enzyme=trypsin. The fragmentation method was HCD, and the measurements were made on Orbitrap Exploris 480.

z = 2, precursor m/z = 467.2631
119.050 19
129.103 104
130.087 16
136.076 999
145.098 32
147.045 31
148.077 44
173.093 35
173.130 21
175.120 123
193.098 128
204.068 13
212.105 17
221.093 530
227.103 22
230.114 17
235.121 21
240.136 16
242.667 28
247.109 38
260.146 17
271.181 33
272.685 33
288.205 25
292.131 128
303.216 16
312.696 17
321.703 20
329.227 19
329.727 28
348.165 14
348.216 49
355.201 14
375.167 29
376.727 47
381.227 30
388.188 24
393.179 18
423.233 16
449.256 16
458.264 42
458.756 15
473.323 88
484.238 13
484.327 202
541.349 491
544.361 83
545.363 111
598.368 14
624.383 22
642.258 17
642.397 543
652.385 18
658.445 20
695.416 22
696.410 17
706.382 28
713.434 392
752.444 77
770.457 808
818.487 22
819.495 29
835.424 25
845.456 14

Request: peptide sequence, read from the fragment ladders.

The precursor has m/z 467.2631 and charge 2+, which gives a neutral mass of 932.512 Da.

For the y series, read from the C-terminus and start from water plus a proton (19.018):
y1 175.120: +156.102 = R
y2 288.205: +113.085 = L/I
y4 484.327: +196.122 = perhaps P + V (order unknown)
y5 541.349: +57.022 = G
y6 642.397: +101.048 = T
y7 713.434: +71.037 = A
y8 770.457: +57.023 = G
Step from the last y ion to MH+: 163.06 = Y

For the b series, read from the N-terminus and start from a proton (1.007):
b2 221.093: +220.086 = perhaps G + Y (order unknown)
b3 292.131: +71.038 = A
b4 393.179: +101.048 = T

The steps fix YGATG<196.122>LR, where a mass stands for residues that they leave open. Mass does not tell L from I, so L stands for either.

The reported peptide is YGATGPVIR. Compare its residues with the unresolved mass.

Gap 196.122 -> PV (196.121)
Calculated mass 932.508 Da; observed 932.512 Da.

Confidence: 0.99
Annotation:
136.076	Y immonium
770.457	y8
642.397	y6
221.093	b2
541.349	y5
713.434	y7
484.327	y4
292.131	b3
193.098	a2
175.120	y1
752.444	y8-H2O
348.216	y7-H2O^2+
376.727	y8-H2O^2+
173.093	internal-AT
271.181	y5^2+
145.098	internal-AT-CO
375.167	b4-H2O
242.667	y4^2+
288.205	y2
624.383	y6-H2O
321.703	y6^2+
393.179	b4
212.105	internal-GAT-H2O
696.410	y7-NH3
230.114	internal-GAT
312.696	y6-H2O^2+
458.756	prec-NH3^2+
355.201	internal-TGPV